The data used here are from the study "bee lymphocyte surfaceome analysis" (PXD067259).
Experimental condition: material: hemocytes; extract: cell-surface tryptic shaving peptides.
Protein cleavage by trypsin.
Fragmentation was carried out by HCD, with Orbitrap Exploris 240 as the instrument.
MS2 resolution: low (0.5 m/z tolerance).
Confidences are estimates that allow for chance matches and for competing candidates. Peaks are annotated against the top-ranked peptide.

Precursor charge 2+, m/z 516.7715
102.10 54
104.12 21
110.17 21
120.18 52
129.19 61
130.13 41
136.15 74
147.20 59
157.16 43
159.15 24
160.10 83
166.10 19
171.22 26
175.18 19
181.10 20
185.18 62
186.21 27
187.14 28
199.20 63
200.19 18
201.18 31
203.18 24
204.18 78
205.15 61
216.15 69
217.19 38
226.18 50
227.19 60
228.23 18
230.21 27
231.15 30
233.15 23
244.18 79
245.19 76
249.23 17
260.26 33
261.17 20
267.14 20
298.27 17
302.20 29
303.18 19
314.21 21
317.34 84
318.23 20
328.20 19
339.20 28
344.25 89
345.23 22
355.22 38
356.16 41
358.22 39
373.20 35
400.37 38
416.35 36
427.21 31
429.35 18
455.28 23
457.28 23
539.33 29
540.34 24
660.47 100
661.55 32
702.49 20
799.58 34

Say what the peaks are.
[(120.18, "imm. F"), (129.19, "y1-H2O"), (147.20, "y1"), (187.14, "y2-NH3"), (204.18, "y2"), (216.15, "a2"), (226.18, "b2-H2O"), (227.19, "b2-NH3"), (244.18, "b2"), (317.34, "y3"), (355.22, "b3-H2O"), (356.16, "b3-NH3"), (373.20, "b3"), (416.35, "y4"), (660.47, "y6"), (661.55, "y6 iso1")]

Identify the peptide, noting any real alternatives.
NEEPFVIGK (99%)

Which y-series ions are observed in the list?
y1, y2, y3, y4 and y6.